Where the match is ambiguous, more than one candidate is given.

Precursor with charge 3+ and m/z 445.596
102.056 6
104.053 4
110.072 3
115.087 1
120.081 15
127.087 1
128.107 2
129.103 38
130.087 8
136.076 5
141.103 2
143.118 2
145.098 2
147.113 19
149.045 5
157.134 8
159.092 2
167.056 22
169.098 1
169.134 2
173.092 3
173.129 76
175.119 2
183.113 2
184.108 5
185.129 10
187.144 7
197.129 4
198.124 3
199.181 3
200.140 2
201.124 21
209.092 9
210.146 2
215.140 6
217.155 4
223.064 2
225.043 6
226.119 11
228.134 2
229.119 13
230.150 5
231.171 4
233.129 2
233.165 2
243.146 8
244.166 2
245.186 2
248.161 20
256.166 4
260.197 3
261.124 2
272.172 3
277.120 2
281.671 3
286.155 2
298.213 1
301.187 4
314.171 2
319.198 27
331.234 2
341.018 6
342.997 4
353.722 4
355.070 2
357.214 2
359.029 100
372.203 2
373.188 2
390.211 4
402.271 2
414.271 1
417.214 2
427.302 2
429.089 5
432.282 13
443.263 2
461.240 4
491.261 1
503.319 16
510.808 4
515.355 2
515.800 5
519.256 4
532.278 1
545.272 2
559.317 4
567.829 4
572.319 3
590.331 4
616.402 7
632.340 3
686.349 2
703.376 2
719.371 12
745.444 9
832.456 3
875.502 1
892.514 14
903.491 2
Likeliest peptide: SLNKFELAIATK
How sure: confident
Modified residues: none; Theoretical neutral mass: 1333.7606 Da; Order not fixed by the main ion series: S1-L2
Ion assignments: 147.113 = y1, 248.161 = y2, 319.198 = y3, 432.282 = y4, 503.319 = y5, 616.402 = y6, 745.444 = y7, 892.514 = y8, 510.808 = y9(2+), 567.829 = y10(2+), 201.124 = b2, 443.263 = b4, 590.331 = b5, 719.371 = b6, 832.456 = b7, 903.491 = b8, 129.103 = y1-18, 130.087 = y1-17, 230.150 = y2-18, 301.187 = y3-18, 414.271 = y4-18, 559.317 = y10-17(2+), 183.113 = b2-18, 572.319 = b5-18, 173.129 = a2, 875.502 = a8, 145.098 = int(AT-28), 157.134 = int(LA-28), 173.092 = int(AT), 185.129 = int(LA), 200.140 = int(LN-28), 228.134 = int(LN), 243.146 = int(NK), 256.166 = int(AIA), 277.120 = int(FE), 298.213 = int(LAI), 314.171 = int(ELA), 357.214 = int(AIAT), 390.211 = int(NKF), 461.240 = int(FELA), 519.256 = int(NKFE), 102.056 = imm E, 120.081 = imm F

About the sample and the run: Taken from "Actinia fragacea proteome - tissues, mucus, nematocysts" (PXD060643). organism=Actinia fragacea. The peptides result from digestion with trypsin. How were the spectra acquired? On Q Exactive HF, using HCD.